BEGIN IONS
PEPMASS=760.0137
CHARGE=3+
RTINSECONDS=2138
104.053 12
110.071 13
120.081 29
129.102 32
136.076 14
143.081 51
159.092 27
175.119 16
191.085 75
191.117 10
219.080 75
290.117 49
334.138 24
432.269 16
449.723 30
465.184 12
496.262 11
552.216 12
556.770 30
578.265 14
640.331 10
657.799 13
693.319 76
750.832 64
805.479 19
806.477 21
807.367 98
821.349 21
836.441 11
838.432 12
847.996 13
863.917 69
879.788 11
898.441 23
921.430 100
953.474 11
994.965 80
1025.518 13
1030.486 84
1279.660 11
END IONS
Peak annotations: imm. M (104.053), imm. F (120.081), imm. Y (136.076), y1 (175.119), a2 (191.085), b2 (219.080), b3 (290.117), internal-AFD (334.138), y3 (432.269), y7^2+ (449.723), internal-MAFD (465.184), b5 (552.216), y9^2+ (556.770), y11^2+ (657.799), y12^2+ (693.319), y13^2+ (750.832), y14^2+ (807.367), y15^2+ (863.917), y7 (898.441), y16^2+ (921.430), y17^2+ (994.965), y18^2+ (1030.486)
Proposed sequence: SMAFDIIDASDVDSYTDRTR, 99%
Elemental formula: C95H148N26O37S
Precursor mass error: -1.2 ppm
Backbone bonds with an ion: 12 of 19
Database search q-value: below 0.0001
Source protein: RNA polymerase sigma factor SigA (sigA, B2UM02)

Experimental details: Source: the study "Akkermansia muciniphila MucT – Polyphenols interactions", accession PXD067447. The sample was sourced from Akkermansia muciniphila ATCC BAA-835. Recorded for this sample: strain: MucT (ATCC BAA-835); material: cells; medium: basal medium; treatment: vehicle control; time: 21 h. Proteins were proteolysed with trypsin. Mass spectrometer: Orbitrap Exploris 480. Fragmentation method: HCD.